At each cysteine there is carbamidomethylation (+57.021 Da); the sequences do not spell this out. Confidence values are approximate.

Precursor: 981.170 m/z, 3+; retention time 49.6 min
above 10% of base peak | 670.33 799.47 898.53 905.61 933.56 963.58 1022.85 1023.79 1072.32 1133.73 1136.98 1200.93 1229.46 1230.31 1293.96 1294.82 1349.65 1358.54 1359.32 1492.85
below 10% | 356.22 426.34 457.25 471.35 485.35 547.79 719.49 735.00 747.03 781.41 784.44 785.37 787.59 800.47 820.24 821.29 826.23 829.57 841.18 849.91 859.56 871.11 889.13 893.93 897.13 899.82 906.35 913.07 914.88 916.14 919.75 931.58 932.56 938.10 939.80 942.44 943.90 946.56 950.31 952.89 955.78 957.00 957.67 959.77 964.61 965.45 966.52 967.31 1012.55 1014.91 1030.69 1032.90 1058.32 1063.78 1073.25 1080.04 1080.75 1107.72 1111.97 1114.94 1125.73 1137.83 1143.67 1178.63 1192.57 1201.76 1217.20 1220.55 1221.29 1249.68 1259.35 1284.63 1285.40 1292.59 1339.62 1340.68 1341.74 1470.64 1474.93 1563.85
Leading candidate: [Delta:H(2)C(2)]-SLEEGQEVSFEIVEGNRGPQASNVVKL
Match confidence: 0.85
PTMs: an acetaldehyde adduct on the N-terminus
Calculated mass: 2940.4829 Da
Intensity explained: 54%
Organism: Bacillus subtilis
Identified fragments: {"y9": 955.78, "y10": 1012.55, "y14^2": 735.00, "y16^2": 841.18, "y17^2": 905.61, "y19^2": 1022.85, "y20^2": 1072.32, "y21^2": 1136.98, "y22^2": 1200.93, "y23^2": 1229.46, "y23^3": 820.24, "y24^2": 1293.96, "y25^2": 1358.54, "b3": 356.22, "b4": 485.35, "b6": 670.33, "b7": 799.47, "b8": 898.53, "b17^2": 965.45, "b7-18": 781.41, "y25-18^2 or y25-17^2": 1349.65, "b7 iso1": 800.47}

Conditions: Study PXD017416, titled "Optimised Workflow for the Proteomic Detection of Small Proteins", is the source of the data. The sample comes from Bacillus subtilis subsp. subtilis str. 168. The digesting enzyme was trypsin. Ion dissociation was performed by CID. Fragment m/z values are accurate only to about 0.5.